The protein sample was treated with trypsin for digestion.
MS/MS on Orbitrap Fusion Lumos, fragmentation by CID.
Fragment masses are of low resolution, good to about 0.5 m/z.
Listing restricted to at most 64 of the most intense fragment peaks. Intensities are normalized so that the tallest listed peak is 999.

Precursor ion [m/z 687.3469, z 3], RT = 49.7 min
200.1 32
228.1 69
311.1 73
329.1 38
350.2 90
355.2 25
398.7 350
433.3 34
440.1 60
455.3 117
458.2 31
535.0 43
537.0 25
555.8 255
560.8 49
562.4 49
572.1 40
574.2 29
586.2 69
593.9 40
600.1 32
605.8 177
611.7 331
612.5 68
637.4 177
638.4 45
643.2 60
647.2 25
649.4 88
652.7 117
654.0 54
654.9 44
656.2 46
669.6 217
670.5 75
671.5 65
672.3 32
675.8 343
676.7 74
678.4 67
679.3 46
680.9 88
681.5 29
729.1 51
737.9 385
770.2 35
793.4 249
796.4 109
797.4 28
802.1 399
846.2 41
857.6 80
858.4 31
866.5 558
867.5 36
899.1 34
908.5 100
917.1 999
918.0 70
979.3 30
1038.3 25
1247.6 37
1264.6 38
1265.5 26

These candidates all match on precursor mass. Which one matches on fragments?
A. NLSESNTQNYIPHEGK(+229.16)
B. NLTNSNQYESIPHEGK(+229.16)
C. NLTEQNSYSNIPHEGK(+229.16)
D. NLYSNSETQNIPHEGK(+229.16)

Option C.

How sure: near certain
Peak labels: {"917.1": "y14^2", "866.5": "y13^2", "802.1": "y12^2", "737.9": "y11^2", "398.7": "y5^2", "611.7": "y14^3", "555.8": "y8^2", "605.8": "y14-H2O^3", "637.4": "y9^2", "455.3": "y6^2", "796.4": "y5", "350.2": "y4^2", "680.9": "y10^2", "649.4": "y15^3", "857.6": "y13-H2O^2", "311.1": "b3-H2O", "228.1": "b2", "586.2": "b5", "440.1": "b4-H2O", "562.4": "y3", "329.1": "b3", "1264.6": "b11", "433.3": "y2", "200.1": "a2", "458.2": "b4", "797.4": "y5 M+1", "1265.5": "b11 M+1"}